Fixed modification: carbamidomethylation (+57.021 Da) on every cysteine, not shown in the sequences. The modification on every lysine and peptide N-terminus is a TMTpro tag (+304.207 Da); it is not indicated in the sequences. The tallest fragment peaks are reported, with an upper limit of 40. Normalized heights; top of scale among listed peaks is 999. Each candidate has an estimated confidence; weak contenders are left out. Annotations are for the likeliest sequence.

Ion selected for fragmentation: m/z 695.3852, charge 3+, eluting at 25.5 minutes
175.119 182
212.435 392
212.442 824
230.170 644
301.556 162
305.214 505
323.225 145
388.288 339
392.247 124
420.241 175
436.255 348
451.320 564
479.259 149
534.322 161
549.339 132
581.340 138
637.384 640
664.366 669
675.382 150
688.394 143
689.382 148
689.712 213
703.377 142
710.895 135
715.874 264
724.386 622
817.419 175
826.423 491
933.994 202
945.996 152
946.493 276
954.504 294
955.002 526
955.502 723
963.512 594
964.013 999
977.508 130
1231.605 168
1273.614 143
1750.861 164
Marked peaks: 451.320 (y1), 637.384 (y3), 710.895 (y9²⁺), 436.255 (b1), 549.339 (b2), 664.366 (b3), 724.386 (b9²⁺), 817.419 (b11²⁺), 715.874 (b9-NH3²⁺), 689.382 (parent-H2O³⁺), 689.712 (parent-NH3³⁺), 305.214 (tag ion)
Candidate sequences:
1. MIDRNLREDGEK, probability 0.90
Modified residues: only the fixed ones
Monoisotopic mass: 2083.1341 Da

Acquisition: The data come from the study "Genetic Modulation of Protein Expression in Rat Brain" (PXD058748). Sample source (organism): Rattus norvegicus. Conditions of this sample: material: whole brain. Proteins were cut into peptides with trypsin. Fragmentation: HCD; instrument: Orbitrap Fusion.